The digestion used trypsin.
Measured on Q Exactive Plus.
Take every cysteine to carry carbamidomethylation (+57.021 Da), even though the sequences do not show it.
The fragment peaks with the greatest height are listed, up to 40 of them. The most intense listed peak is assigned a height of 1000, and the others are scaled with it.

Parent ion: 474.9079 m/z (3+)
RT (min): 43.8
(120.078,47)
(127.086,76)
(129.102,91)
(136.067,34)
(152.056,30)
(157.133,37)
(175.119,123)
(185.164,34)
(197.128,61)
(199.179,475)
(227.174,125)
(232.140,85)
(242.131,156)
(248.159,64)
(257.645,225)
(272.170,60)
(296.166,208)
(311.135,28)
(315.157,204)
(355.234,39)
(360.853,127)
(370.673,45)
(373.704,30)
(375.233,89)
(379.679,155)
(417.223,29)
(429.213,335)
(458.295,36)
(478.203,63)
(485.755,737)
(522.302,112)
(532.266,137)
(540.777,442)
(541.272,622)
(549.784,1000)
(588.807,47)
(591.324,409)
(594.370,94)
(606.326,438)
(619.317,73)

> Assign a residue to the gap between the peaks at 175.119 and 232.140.
For a gap of 57.021, the match is glycine (G), with residue mass 57.021.

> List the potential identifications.
LLQLVEDRGS(+79.97)GR (confident, 99%)

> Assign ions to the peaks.
175.12 (y1), 232.14 (y2), 478.20 (y8^2), 227.17 (b2), 355.23 (b3), 257.65 (y5-H3PO4^2), 315.16 (y6-H3PO4^2), 379.68 (y7-H3PO4^2), 429.21 (y8-H3PO4^2), 485.76 (y9-H3PO4^2), 549.78 (y10-H3PO4^2), 606.33 (y11-H3PO4^2), 199.18 (a2)

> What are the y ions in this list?
y1, y2 and y8.

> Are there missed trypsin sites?
Uncut after R8; total 1.

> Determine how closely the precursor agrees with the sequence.
Computed m/z 474.9082, giving -0.6 ppm error.

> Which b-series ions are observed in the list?
b2 and b3.